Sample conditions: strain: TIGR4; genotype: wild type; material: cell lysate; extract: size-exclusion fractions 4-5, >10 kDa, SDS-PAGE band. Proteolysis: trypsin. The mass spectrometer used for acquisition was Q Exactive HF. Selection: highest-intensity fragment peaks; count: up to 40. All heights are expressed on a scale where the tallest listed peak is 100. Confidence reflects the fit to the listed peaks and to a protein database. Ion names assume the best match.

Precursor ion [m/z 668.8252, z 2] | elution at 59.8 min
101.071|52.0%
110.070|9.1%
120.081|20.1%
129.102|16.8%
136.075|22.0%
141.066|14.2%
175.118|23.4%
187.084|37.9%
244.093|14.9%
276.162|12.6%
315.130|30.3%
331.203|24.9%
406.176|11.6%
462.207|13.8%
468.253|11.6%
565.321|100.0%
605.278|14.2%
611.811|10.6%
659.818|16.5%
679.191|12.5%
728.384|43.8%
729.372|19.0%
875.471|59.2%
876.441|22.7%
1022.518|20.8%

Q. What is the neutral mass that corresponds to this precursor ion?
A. 1335.636 Da, where the mass equals 2 times (m/z − 1.00728).

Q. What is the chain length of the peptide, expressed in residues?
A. Peptide length = 11 residues.

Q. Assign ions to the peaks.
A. 175.118 y1, 331.203 y3, 565.321 y5, 728.384 y6, 1022.518 y8, 315.130 b3, 462.207 b4, 659.818 prec-H2O^2, 244.093 internal DQ, 101.071 imm Q, 110.070 imm H, 120.081 imm F, 136.075 imm Y

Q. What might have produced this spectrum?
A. ADQFFYPHGVR (prob. 99%)

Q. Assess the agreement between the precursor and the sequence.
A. The theoretical m/z is 668.8253, which gives an error of -0.1 ppm.